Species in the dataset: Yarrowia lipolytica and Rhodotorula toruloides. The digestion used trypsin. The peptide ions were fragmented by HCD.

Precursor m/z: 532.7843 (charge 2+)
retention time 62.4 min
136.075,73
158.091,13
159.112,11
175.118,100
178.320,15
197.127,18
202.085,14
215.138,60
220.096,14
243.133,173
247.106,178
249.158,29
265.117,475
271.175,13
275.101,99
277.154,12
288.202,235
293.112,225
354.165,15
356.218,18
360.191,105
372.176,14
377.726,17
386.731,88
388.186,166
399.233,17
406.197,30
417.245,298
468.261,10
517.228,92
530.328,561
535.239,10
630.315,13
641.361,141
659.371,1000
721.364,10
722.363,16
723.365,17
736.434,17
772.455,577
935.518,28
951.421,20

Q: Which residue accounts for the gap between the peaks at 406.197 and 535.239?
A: The distance between the peaks is 129.042, which fits the residue mass of glutamate (E), 129.043.

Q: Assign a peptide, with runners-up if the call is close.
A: EYIELELR (confident, 99%)

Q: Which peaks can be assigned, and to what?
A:
* 136.075 = immonium Y
* 158.091 = y1-17
* 175.118 = y1
* 215.138 = internal-IE-28
* 243.133 = internal-IE
* 249.158 = internal-YI-28
* 265.117 = a2
* 271.175 = y2-17
* 275.101 = b2-18
* 277.154 = internal-YI
* 288.202 = y2
* 293.112 = b2
* 354.165 = internal-ELE-18
* 356.218 = internal-IEL
* 372.176 = internal-ELE
* 377.726 = y6-18(2+)
* 386.731 = y6(2+)
* 388.186 = b3-18
* 399.233 = y3-18
* 406.197 = b3
* 417.245 = y3
* 468.261 = y7(2+)
* 517.228 = b4-18
* 530.328 = y4
* 535.239 = b4
* 630.315 = b5-18
* 641.361 = y5-18
* 659.371 = y5
* 772.455 = y6
* 935.518 = y7

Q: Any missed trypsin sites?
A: Zero missed sites.